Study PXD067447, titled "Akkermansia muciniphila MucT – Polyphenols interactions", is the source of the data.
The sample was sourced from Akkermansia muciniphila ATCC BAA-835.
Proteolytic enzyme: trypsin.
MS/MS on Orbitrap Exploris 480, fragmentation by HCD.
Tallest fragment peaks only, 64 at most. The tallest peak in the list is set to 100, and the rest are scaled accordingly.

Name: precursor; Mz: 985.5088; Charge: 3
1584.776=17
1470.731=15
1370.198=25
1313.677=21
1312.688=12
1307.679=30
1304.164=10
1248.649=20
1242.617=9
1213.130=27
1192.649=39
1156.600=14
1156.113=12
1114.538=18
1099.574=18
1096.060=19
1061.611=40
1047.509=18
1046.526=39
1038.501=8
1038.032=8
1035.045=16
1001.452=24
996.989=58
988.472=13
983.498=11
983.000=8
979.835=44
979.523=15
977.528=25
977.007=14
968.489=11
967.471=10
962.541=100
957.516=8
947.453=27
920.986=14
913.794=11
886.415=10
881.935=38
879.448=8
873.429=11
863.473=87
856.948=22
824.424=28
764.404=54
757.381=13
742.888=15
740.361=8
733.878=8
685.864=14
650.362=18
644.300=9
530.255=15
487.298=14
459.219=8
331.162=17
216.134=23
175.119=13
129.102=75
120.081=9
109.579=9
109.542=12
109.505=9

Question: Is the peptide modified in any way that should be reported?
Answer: Negative.

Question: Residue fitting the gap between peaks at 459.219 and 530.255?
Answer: Spacing 71.036 -> alanine (A), residue mass 71.037.

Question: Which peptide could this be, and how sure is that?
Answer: SKDQANLEDIKKNYDMVVVNYAQLR
Confidence: 99%

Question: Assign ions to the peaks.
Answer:
y1: 175.119
y4: 487.298
y5: 650.362
y6: 764.404
y7: 863.473
y8: 962.541
y9: 1061.611
y10: 1192.649
y11: 1307.679
y12: 1470.731
y13: 1584.776
y14 2+: 856.948
y15 2+: 920.986
y16 2+: 977.528
y17 2+: 1035.045
y18 2+: 1099.574
y19 2+: 1156.113
y20 2+: 1213.130
y21 2+: 1248.649
y22 2+: 1312.688
y23 2+: 1370.198
y23 3+: 913.794
b2: 216.134
b3: 331.162
b4: 459.219
b5: 530.255
b6: 644.300
b7: 757.381
b9: 1001.452
b10: 1114.538
b12 2+: 685.864
b13 2+: 742.888
b14 2+: 824.424
b15 2+: 881.935
b16 2+: 947.453
b17 2+: 996.989
b18 2+: 1046.526
b19 2+: 1096.060
y22-NH3 2+: 1304.164
b7-NH3: 740.361
b13-H2O 2+: 733.878
b15-NH3 2+: 873.429
b17-NH3 2+: 988.472
p-NH3 3+: 979.835